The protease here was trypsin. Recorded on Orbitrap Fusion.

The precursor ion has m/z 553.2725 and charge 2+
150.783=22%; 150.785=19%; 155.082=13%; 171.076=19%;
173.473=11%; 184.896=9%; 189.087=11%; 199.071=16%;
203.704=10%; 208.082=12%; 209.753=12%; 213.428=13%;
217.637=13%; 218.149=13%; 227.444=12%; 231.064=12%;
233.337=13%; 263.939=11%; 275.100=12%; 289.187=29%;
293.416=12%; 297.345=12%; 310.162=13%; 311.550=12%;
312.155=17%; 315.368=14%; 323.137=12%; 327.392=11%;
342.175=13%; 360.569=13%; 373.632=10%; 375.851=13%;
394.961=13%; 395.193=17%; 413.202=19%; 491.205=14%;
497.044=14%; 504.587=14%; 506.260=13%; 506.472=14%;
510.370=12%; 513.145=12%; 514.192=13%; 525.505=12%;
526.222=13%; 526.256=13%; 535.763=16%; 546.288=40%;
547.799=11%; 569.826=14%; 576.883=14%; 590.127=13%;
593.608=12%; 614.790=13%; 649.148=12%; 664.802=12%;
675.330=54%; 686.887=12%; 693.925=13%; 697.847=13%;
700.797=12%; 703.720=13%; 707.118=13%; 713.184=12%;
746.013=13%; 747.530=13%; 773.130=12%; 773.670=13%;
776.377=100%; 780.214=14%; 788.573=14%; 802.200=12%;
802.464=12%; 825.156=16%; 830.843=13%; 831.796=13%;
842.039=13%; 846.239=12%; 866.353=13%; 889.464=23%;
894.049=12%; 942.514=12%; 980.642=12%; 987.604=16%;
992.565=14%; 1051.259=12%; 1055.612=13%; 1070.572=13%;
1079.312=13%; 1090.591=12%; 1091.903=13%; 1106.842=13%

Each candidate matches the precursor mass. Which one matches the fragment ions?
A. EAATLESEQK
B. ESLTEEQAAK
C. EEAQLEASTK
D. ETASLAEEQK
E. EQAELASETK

B, i.e. ESLTEEQAAK. Tally of matched b and y ions: 0 for A, 6 for B, 0 for C, 0 for D and 0 for E.

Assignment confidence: 0.99
Fragment matches:
189.09	a2
199.07	b2-H2O
218.15	y2
289.19	y3
312.16	b3-H2O
413.20	b4-H2O
546.29	y5
675.33	y6
776.38	y7
889.46	y8